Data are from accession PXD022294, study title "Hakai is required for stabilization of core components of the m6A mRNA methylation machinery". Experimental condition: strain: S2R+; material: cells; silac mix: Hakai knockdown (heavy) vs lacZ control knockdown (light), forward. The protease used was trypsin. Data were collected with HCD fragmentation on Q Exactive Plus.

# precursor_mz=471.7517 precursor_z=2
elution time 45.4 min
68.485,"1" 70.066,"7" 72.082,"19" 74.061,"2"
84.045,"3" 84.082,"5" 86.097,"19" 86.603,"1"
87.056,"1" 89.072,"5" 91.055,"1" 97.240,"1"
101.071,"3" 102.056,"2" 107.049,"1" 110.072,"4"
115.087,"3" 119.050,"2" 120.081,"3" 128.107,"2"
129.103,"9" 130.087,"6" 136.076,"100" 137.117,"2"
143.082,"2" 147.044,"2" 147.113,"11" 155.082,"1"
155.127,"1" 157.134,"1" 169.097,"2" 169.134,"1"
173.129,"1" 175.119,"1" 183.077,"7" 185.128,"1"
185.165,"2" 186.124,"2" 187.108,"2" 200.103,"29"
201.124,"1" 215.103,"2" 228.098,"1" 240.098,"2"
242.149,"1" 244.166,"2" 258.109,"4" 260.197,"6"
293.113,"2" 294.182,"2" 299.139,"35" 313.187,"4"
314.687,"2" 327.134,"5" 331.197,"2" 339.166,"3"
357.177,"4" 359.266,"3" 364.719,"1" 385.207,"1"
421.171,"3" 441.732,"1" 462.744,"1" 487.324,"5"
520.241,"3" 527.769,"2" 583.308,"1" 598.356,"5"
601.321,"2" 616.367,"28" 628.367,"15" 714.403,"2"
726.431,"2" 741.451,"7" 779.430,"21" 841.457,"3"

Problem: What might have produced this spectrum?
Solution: YYEQVIK
Match confidence: 99%
Could also be: none

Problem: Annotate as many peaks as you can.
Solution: 72.082 [imm(V)], 84.045 [imm(E-H2O)], 84.082 [imm(K-NH3)], 86.097 [imm(L/I)], 101.071 [imm(Q)], 102.056 [imm(E)], 129.103 [y_1-H2O], 130.087 [y_1-NH3], 136.076 [imm(Y)], 147.113 [y_1], 240.098 [int EQ-H2O], 244.166 [y_4 2+], 258.109 [int EQ], 260.197 [y_2], 293.113 [int YE], 299.139 [a_2], 327.134 [b_2], 339.166 [int EQV-H2O], 357.177 [int EQV], 359.266 [y_3], 421.171 [int YEQ], 462.744 [precursor-H2O 2+], 487.324 [y_4], 520.241 [int YEQV], 598.356 [y_5-H2O], 616.367 [y_5], 779.430 [y_6]

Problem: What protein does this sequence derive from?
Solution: Tyrosine--tRNA ligase (TyrRS, Q9VV60), residues 95 to 101.